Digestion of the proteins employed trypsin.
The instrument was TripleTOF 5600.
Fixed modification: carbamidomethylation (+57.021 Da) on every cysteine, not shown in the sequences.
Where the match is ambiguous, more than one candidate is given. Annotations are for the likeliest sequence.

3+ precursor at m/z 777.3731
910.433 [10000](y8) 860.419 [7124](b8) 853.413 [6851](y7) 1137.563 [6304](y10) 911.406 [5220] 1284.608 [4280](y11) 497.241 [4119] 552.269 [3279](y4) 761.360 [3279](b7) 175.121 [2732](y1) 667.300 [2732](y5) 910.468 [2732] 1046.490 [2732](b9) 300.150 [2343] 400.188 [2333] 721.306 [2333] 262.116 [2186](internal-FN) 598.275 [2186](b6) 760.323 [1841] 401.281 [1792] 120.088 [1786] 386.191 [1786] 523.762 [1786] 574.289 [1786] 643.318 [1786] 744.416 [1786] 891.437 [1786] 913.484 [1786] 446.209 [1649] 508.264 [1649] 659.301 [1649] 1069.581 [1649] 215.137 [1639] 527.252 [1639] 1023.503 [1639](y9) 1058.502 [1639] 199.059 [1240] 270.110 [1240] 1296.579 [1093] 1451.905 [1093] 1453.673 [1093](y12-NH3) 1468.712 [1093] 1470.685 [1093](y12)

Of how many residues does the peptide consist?
Residue count: 20.

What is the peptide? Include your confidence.
TPVDGQYVWFNIGSVDTFER, probability 99%

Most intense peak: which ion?
Peak at m/z 910.433, assigned y8: the last 8 residues (GSVDTFER), charge 1+.

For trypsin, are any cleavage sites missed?
None.

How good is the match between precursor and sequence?
Theoretical m/z = 777.3744, thus error = -1.7 ppm.

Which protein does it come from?
Mitochondrial inner membrane m-AAA protease component AFG3L2 (AFG3L2, Q9Y4W6), residues 205 to 224.